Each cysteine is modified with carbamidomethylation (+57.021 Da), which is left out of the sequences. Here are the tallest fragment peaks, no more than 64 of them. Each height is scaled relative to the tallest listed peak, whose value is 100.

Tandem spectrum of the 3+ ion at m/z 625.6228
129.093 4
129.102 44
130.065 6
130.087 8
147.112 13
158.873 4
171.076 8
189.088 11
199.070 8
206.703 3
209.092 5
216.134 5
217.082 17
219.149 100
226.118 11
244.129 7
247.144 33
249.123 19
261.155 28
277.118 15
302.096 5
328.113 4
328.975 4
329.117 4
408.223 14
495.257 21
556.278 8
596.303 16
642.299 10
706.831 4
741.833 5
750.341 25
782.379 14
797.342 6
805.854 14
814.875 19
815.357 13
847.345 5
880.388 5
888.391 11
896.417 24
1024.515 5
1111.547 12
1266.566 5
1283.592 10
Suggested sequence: VFESEGDSKNWTSFNK (prob. 99%)
Modified residues: none
Theoretical neutral mass: 1873.8483 Da
Error: -0.9 ppm
Share of listed intensity explained: 88%
Backbone bonds with an ion: 14 of 15
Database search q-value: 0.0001
From protein: Phosphatidylserine decarboxylase (ASPBRDRAFT_49221, A0A1L9U396)
Location: 142-157
Species: Aspergillus brasiliensis
Neutral mass: 1873.847 Da
Ions assigned:
m/z 129.102: y_1-H2O
m/z 130.087: y_1-NH3
m/z 147.112: y_1
m/z 171.076: TS-H2O internal
m/z 189.088: TS internal
m/z 199.070: ES-H2O internal
m/z 216.134: SK internal
m/z 217.082: ES internal
m/z 219.149: a_2
m/z 244.129: y_2-NH3
m/z 247.144: b_2
m/z 249.123: FE-CO internal
m/z 261.155: y_2
m/z 277.118: FE internal
m/z 302.096: EGD internal
m/z 408.223: y_3
m/z 495.257: y_4
m/z 556.278: y_9^2
m/z 596.303: y_5
m/z 642.299: y_11^2
m/z 706.831: y_12^2
m/z 741.833: y_13-NH3^2
m/z 750.341: y_13^2
m/z 782.379: y_6
m/z 805.854: y_14-H2O^2
m/z 814.875: y_14^2
m/z 888.391: y_15^2
m/z 896.417: y_7
m/z 1024.515: y_8
m/z 1111.547: y_9
m/z 1266.566: y_11-NH3
m/z 1283.592: y_11

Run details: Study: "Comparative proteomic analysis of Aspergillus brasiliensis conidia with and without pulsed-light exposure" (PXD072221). The sample derives from Aspergillus brasiliensis CBS 101740. The enzyme used for digestion was trypsin. The instrument in this experiment was Q Exactive HF.